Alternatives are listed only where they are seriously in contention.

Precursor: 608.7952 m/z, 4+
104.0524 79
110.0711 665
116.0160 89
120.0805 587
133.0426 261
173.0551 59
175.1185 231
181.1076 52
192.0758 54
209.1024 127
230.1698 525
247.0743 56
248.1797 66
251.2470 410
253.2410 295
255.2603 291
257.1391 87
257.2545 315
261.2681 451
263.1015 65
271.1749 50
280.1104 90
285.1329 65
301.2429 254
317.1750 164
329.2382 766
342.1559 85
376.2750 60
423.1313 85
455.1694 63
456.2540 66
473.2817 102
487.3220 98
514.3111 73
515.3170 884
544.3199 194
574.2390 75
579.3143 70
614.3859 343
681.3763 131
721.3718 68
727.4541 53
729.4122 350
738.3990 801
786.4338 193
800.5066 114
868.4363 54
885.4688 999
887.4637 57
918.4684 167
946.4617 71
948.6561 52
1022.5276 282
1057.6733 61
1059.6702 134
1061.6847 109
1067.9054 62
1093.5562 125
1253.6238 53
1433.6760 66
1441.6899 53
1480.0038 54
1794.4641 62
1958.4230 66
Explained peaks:
104.0524	immonium M
110.0711	immonium H
120.0805	immonium F
133.0426	immonium C(cam)
173.0551	DG internal
175.1185	y1
181.1076	AH-CO internal
209.1024	AH internal
230.1698	intact tag
247.0743	DM internal
257.1391	HF-CO internal
263.1015	FD internal
271.1749	y2-NH3
285.1329	HF internal
301.2429	a1
329.2382	b1
342.1559	HFG internal
423.1313	C(+57.02)FD internal
455.1694	DMAH internal
456.2540	y4-NH3
473.2817	y4
487.3220	a2
515.3170	b2
544.3199	y5
614.3859	b3
681.3763	y6
721.3718	y7-NH3
729.4122	b4
738.3990	y7
786.4338	b5
868.4363	y8-NH3
885.4688	y8
918.4684	a6
946.4617	b6
1022.5276	y9
1093.5562	y10
Putative IDs:
1. (+229.16)-VWVDGC(+57.02)FDMAHFGHANAIR, probability 0.99
PTMs: a TMT 6/10/11-plex tag on the N-terminus and carbamidomethylation on C6
Calculated mass: 2431.1517 Da
Cleavages seen: 14 of 18
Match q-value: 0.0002
Observed mass: 2431.152 Da

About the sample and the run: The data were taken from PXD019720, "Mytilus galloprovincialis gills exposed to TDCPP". Species of origin: Mytilus galloprovincialis. The sample: run type: fraction series; material: gills; mixed conditions: control, solvent control (acetone) and TDCPP 10 µg/L at 7 and 28 days; extract: high pH reversed-phase peptide fraction; fraction: fraction 6. Protein cleavage by trypsin. Recorded on LTQ Orbitrap Elite.